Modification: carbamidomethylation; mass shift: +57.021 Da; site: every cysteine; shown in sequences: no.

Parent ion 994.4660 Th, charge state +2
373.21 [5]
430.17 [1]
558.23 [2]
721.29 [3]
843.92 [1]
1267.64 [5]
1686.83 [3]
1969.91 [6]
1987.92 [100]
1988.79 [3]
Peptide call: WDQQYPQQHIYQPEK
Assignment confidence: 90%
Modified residues: none | Chemical formula: C91H126N24O27 | Intensity explained: 93% | Measured neutral mass: 1986.917 Da
Annotated peaks:
373.21,y3
1267.64,y10
1686.83,y13
843.92,y13²⁺
430.17,b3
558.23,b4
721.29,b5
1987.92,precursor

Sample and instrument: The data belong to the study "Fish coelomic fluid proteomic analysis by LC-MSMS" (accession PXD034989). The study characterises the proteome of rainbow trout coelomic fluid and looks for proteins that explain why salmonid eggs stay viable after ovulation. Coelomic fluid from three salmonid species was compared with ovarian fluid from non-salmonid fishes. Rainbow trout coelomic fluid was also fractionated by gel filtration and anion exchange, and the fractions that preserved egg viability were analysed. Digest: trypsin. For these measurements the instrument was timsTOF Pro.